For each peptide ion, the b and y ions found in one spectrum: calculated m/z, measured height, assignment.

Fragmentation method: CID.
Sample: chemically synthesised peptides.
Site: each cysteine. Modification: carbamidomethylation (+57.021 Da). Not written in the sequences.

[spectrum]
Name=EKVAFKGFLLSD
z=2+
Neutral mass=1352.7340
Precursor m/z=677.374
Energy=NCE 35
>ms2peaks
221.077: 190 <y2>
258.145: 110 <b2>
334.161: 130 <y3>
357.213: 350 <b3>
428.250: 180 <b4>
447.245: 120 <y4>
499.271: 20 <y9 2+>
510.797: 20 <b9 2+>
548.805: 20 <y10 2+>
567.340: 739 <b10 2+>
575.319: 290 <b5>
594.313: 50 <y5>
610.856: 589 <b11 2+>
612.853: 450 <y11 2+>
651.335: 140 <y6>
703.414: 210 <b6>
760.435: 40 <b7>
779.430: 440 <y7>
907.504: 180 <b8>
926.498: 589 <y8>
997.535: 999 <y9>
1020.588: 340 <b9>
1096.604: 929 <y10>
1133.672: 340 <b10>

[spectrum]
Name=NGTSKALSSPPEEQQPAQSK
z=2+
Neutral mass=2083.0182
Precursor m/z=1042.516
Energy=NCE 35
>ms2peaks
362.203: 20 <y3>
433.241: 10 <y4>
488.246: 30 <b5>
530.293: 190 <y5>
559.283: 60 <b6>
619.804: 10 <y11 2+>
658.352: 20 <y6>
663.320: 10 <y12 2+>
672.367: 130 <b7>
706.836: 10 <y13 2+>
759.400: 70 <b8>
786.410: 40 <y7>
798.897: 10 <y15 2+>
826.400: 10 <b16 2+>
846.432: 220 <b9>
862.944: 20 <y16 2+>
906.460: 50 <y17 2+>
915.453: 70 <y8>
925.948: 20 <b18 2+>
943.484: 20 <b10>
956.984: 50 <y18 2+>
969.464: 30 <b19 2+>
1141.548: 60 <y10>
1169.580: 30 <b12>
1238.601: 999 <y11>
1298.622: 40 <b13>
1325.633: 250 <y12>
1412.665: 320 <y13>
1426.681: 50 <b14>
1525.749: 110 <y14>
1554.740: 150 <b15>
1596.786: 120 <y15>

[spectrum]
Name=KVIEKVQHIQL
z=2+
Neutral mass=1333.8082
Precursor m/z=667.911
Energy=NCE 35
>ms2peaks
228.171: 20 <b2>
260.160: 60 <y2>
299.700: 50 <b5 2+>
341.255: 60 <b3>
369.219: 30 <y6 2+>
373.245: 40 <y3>
413.263: 30 <b7 2+>
433.266: 30 <y7 2+>
470.297: 80 <b4>
497.788: 80 <y8 2+>
510.303: 180 <y4>
538.335: 260 <b9 2+>
554.330: 190 <y9 2+>
598.392: 90 <b5>
602.364: 999 <b10 2+>
603.864: 370 <y10 2+>
638.362: 170 <y5>
697.461: 50 <b6>
737.430: 60 <y6>
825.519: 70 <b7>
865.525: 120 <y7>
962.578: 80 <b8>
994.568: 140 <y8>
1075.662: 360 <b9>
1107.652: 150 <y9>
1206.720: 30 <y10>

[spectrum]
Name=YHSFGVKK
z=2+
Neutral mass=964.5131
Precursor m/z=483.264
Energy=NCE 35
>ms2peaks
147.113: 70 <y1>
275.208: 50 <y2>
301.130: 749 <b2>
333.203: 10 <y6 2+>
346.164: 10 <b6 2+>
374.276: 30 <y3>
388.162: 90 <b3>
401.732: 350 <y7 2+>
410.211: 30 <b7 2+>
431.298: 50 <y4>
535.230: 20 <b4>
578.366: 110 <y5>
592.251: 30 <b5>
665.398: 999 <y6>
691.320: 240 <b6>
802.457: 60 <y7>
819.415: 250 <b7>

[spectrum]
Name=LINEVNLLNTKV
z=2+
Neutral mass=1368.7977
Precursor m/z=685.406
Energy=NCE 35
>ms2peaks
227.175: 122 <b2>
246.181: 122 <y2>
341.218: 122 <b3>
344.224: 146 <y6 2+>
347.229: 146 <y3>
461.272: 682 <y4>
470.261: 219 <b4>
515.301: 24 <y9 2+>
569.329: 999 <b5>
572.322: 390 <y10 2+>
574.356: 390 <y5>
626.867: 804 <b11 2+>
628.864: 146 <y11 2+>
796.456: 268 <b7>
801.483: 658 <y7>
900.551: 439 <y8>
909.540: 585 <b8>
1023.583: 219 <b9>
1029.594: 122 <y9>
1124.631: 341 <b10>
1143.637: 707 <y10>

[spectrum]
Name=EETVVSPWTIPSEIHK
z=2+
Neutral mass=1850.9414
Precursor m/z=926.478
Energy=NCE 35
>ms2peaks
284.172: 30 <y2>
360.140: 20 <b3>
397.256: 40 <y3>
459.209: 40 <b4>
526.298: 20 <y4>
558.277: 50 <b5>
604.327: 30 <y10 2+>
613.330: 20 <y5>
645.309: 40 <b6>
647.843: 50 <y11 2+>
697.377: 20 <y12 2+>
710.383: 929 <y6>
746.912: 20 <y13 2+>
797.435: 90 <y14 2+>
823.467: 150 <y7>
853.425: 10 <b15 2+>
861.957: 10 <y15 2+>
1029.489: 30 <b9>
1110.594: 50 <y9>
1142.573: 120 <b10>
1207.647: 999 <y10>
1294.679: 899 <y11>
1393.747: 250 <y12>
1455.700: 10 <b13>
1492.816: 20 <y13>
1568.784: 20 <b14>
1705.843: 30 <b15>

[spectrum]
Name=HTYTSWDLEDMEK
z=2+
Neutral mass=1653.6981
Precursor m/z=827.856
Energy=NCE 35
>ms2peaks
239.114: 74 <b2>
407.196: 148 <y3>
522.223: 148 <y4>
590.257: 37 <b5>
651.265: 111 <y5>
764.349: 407 <y6>
776.336: 74 <b6>
879.376: 185 <y7>
891.363: 222 <b7>
1004.447: 74 <b8>
1065.456: 222 <y8>
1133.490: 148 <b9>
1152.488: 259 <y9>
1248.517: 259 <b10>
1253.535: 370 <y10>
1379.557: 111 <b11>
1416.599: 999 <y11>
1508.600: 185 <b12>
1517.646: 370 <y12>

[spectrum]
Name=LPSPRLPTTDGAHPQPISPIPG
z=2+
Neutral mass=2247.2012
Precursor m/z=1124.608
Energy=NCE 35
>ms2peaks
383.229: 10 <y4>
470.261: 20 <y5>
551.330: 20 <b5>
664.414: 30 <b6>
672.357: 20 <b13 2+>
680.398: 120 <y7>
720.883: 20 <b14 2+>
784.913: 130 <b15 2+>
833.439: 30 <b16 2+>
849.446: 150 <y17 2+>
862.515: 10 <b8>
889.981: 250 <b17 2+>
905.509: 250 <y9>
933.497: 180 <b18 2+>
963.562: 10 <b9>
976.023: 110 <y19 2+>
982.023: 50 <b19 2+>
1019.539: 150 <y20 2+>
1038.565: 999 <b20 2+>
1042.568: 60 <y10>
1068.066: 50 <y21 2+>
1078.589: 579 <b10>
1087.092: 50 <b21 2+>
1170.627: 340 <y12>
1206.648: 110 <b12>
1285.654: 10 <y13>
1343.707: 609 <b13>
1386.701: 10 <y14>
1568.818: 260 <b15>
1584.802: 40 <y16>
1697.886: 10 <y17>
1778.955: 30 <b17>

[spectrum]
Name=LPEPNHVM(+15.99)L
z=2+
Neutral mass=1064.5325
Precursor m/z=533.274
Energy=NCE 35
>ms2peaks
211.144: 60 <b2>
279.137: 100 <y2>
340.187: 110 <b3>
378.206: 50 <y3>
394.208: 40 <b7 2+>
467.726: 639 <b8 2+>
476.731: 999 <y8 2+>
515.265: 50 <y4>
551.282: 20 <b5>
688.341: 80 <b6>
726.360: 310 <y6>
787.410: 170 <b7>
855.403: 110 <y7>
952.456: 40 <y8>

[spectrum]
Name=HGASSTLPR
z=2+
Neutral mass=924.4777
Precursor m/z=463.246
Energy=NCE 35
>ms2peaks
175.119: 30 <y1>
195.088: 340 <b2>
220.598: 10 <b5 2+>
266.125: 120 <b3>
272.172: 100 <y2>
353.157: 40 <b4>
385.256: 70 <y3>
440.189: 30 <b5>
486.303: 60 <y4>
541.237: 20 <b6>
573.336: 130 <y5>
654.321: 90 <b7>
660.367: 450 <y6>
731.405: 669 <y7>
788.426: 999 <y8>

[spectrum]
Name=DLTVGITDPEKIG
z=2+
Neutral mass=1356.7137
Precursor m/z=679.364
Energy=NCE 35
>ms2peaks
229.118: 20 <b2>
317.218: 40 <y3>
330.166: 50 <b3>
429.234: 50 <b4>
446.261: 10 <y4>
486.256: 40 <b5>
514.785: 20 <y10 2+>
543.314: 170 <y5>
565.309: 100 <y11 2+>
585.306: 400 <b11 2+>
599.340: 270 <b6>
621.851: 40 <y12 2+>
641.848: 470 <b12 2+>
658.341: 130 <y6>
700.388: 110 <b7>
759.388: 190 <y7>
815.415: 160 <b8>
872.472: 50 <y8>
912.467: 20 <b9>
929.494: 320 <y9>
1028.562: 60 <y10>
1041.510: 140 <b10>
1129.610: 40 <y11>
1169.605: 999 <b11>

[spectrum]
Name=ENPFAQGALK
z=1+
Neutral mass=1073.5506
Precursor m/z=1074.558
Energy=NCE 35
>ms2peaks
388.255: 130 <y4>
516.314: 140 <y5>
559.251: 60 <b5>
587.351: 190 <y6>
687.310: 80 <b6>
734.420: 30 <y7>
744.331: 70 <b7>
815.368: 430 <b8>
831.472: 999 <y8>
928.452: 549 <b9>
945.515: 240 <y9>

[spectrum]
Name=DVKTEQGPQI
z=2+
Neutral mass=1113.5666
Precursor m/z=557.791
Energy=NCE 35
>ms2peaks
215.103: 190 <b2>
260.160: 30 <y2>
343.198: 200 <b3>
357.213: 190 <y3>
414.235: 829 <y4>
428.214: 30 <b8 2+>
444.245: 80 <b4>
450.743: 190 <y8 2+>
492.243: 749 <b9 2+>
500.277: 70 <y9 2+>
542.293: 270 <y5>
573.288: 250 <b5>
671.336: 70 <y6>
701.346: 999 <b6>
758.368: 210 <b7>
772.384: 889 <y7>
855.421: 120 <b8>
900.479: 859 <y8>
983.479: 210 <b9>

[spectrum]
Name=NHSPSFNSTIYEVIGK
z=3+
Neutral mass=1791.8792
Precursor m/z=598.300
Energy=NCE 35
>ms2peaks
204.134: 77 <y2>
317.218: 77 <y3>
354.700: 19 <y6 2+>
392.672: 38 <b7 2+>
411.242: 77 <y7 2+>
416.287: 77 <y4>
436.194: 96 <b4>
461.766: 58 <y8 2+>
486.712: 192 <b9 2+>
505.282: 38 <y9 2+>
523.226: 38 <b5>
543.254: 519 <b10 2+>
545.329: 115 <y5>
562.303: 58 <y10 2+>
624.786: 77 <b11 2+>
670.294: 38 <b6>
689.307: 135 <b12 2+>
708.393: 999 <y6>
738.841: 307 <b13 2+>
784.337: 58 <b7>
795.383: 634 <b14 2+>
821.477: 250 <y7>
823.894: 58 <b15 2+>
871.369: 38 <b8>
922.524: 77 <y8>
972.417: 58 <b9>
1009.556: 38 <y9>